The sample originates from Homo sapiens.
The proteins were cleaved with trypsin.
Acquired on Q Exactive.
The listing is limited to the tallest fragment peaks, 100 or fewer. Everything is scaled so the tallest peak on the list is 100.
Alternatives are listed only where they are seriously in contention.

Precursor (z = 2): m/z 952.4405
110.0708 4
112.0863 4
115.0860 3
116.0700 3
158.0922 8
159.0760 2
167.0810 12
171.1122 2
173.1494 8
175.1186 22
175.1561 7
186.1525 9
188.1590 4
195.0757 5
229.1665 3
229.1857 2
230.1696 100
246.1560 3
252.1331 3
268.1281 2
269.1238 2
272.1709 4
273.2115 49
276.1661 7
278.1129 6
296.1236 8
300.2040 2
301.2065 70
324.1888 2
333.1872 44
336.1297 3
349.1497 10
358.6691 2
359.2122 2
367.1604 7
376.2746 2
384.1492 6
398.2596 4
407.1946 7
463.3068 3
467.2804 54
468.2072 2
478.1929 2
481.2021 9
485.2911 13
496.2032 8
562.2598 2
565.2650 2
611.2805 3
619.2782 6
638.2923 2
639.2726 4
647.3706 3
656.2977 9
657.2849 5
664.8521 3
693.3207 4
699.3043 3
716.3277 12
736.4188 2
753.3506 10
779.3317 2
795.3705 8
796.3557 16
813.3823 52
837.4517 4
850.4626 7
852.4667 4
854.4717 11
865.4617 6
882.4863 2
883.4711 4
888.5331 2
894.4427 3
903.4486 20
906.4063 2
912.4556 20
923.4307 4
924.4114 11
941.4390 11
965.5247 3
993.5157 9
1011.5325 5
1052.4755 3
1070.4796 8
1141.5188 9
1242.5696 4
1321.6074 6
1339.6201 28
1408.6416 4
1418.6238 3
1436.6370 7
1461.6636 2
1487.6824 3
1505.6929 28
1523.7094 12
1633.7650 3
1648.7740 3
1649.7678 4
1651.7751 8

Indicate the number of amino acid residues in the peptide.
Number of residues: 17.

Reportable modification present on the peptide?
Yes, this peptide carries a TMT 6/10/11-plex tag on the N-terminus and phosphorylation on S3.

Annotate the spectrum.
175.1186 y1 +R, 246.1560 y2 +A, 333.1872 y3 +S, 562.2598 y6 +GGD, 619.2782 y7 +G, 716.3277 y8 +P, 358.6691 y8^2, 813.3823 y9 +P, 407.1946 y9^2, 941.4390 y10 +Q, 1070.4796 y11 +E, 1141.5188 y12 +A, 1242.5696 y13 +T, 1339.6201 y14 +P, 301.2065 b1 +(tmt)-A, 398.2596 b2 +P, 158.0922 y1-NH3, 699.3043 y8-NH3, 795.3705 y9-H2O, 796.3557 y9-NH3, 923.4307 y10-H2O, 924.4114 y10-NH3, 1052.4755 y11-H2O, 1321.6074 y14-H2O, 1408.6416 y15-H3PO4, 1505.6929 y16-H3PO4, 753.3506 y16-H3PO4^2, 467.2804 b3-H3PO4, 736.4188 b6-H3PO4, 865.4617 b7-H3PO4, 993.5157 b8-H3PO4, 273.2115 a1, 903.4486 precursor-H3PO4^2, 159.0760 internal SA, 252.1331 internal PPG, 269.1238 internal PGGG, 384.1492 internal PGGGD, 481.2021 internal PPGGGD, 112.0863 immonium R-NH3, 230.1696 tag ion

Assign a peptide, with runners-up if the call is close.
{"(tmt)-APS(ph)PTAEQPPGGGDSAR": 0.99}

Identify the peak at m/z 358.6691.
It is y8^2 at m/z 358.6691: the last 8 residues (PGGGDSAR), charge 2+.